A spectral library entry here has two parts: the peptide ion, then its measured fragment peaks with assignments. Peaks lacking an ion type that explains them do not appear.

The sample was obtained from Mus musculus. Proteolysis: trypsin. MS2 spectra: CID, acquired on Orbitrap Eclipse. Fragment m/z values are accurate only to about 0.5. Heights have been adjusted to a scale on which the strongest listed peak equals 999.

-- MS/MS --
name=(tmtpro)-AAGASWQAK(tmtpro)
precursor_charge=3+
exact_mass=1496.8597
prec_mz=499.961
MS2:
mz=159.02 int=90 "imm(W)"
mz=325.88 int=151 "y3++"
mz=331.68 int=22 "b5++"
mz=376.41 int=43 "b1"
mz=415.87 int=489 "b6-H2O++"
mz=418.90 int=116 "y4++"
mz=424.78 int=365 "b6++"
mz=433.48 int=68 "y1-H2O"
mz=451.44 int=748 "y1"
mz=462.49 int=26 "y5++"
mz=479.98 int=109 "b7-H2O++"
mz=488.85 int=605 "b7++"
mz=522.47 int=837 "y2"
mz=523.64 int=47 "y2 iso1"
mz=524.46 int=999 "b8++"
mz=575.52 int=167 "b4"
mz=644.54 int=132 "b5-H2O"
mz=650.44 int=162 "y3"
mz=662.42 int=305 "b5"
mz=663.40 int=57 "b5 iso1"
mz=848.51 int=127 "b6"
mz=849.50 int=30 "b6 iso1"
Reliability: 0.99

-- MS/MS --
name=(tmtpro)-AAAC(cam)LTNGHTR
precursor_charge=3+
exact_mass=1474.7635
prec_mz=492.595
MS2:
mz=276.12 int=127 "y2"
mz=292.69 int=157 "y5++"
mz=343.25 int=210 "y6++"
mz=396.22 int=153 "b5++ or y3-NH3"
mz=399.92 int=173 "y7++"
mz=413.28 int=137 "y3"
mz=447.05 int=767 "b6++"
mz=470.39 int=379 "y4"
mz=479.92 int=166 "y8++"
mz=486.68 int=865 "parent-H2O+++"
mz=518.34 int=626 "b3"
mz=532.36 int=143 "b8++"
mz=584.46 int=602 "y5"
mz=600.85 int=201 "b9++"
mz=678.37 int=872 "b4"
mz=685.55 int=999 "y6"
mz=791.59 int=326 "b5"
mz=798.47 int=285 "y7"
Reliability: 0.99

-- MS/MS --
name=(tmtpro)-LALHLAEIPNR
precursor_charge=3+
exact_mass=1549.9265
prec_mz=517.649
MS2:
mz=370.35 int=999 "b4++"
mz=386.28 int=157 "y3"
mz=418.40 int=78 "b1"
mz=426.96 int=452 "b5++"
mz=462.46 int=252 "b6++"
mz=475.30 int=123 "y8++"
mz=489.38 int=80 "b2"
mz=499.40 int=145 "y4"
mz=527.04 int=169 "b7++"
mz=583.38 int=311 "b8++"
mz=602.61 int=436 "b3"
mz=628.48 int=221 "y5"
mz=699.45 int=555 "y6"
mz=700.48 int=87 "y6 iso1"
mz=739.55 int=50 "b4"
mz=812.61 int=367 "y7"
mz=813.55 int=70 "y7 iso1"
Reliability: 0.99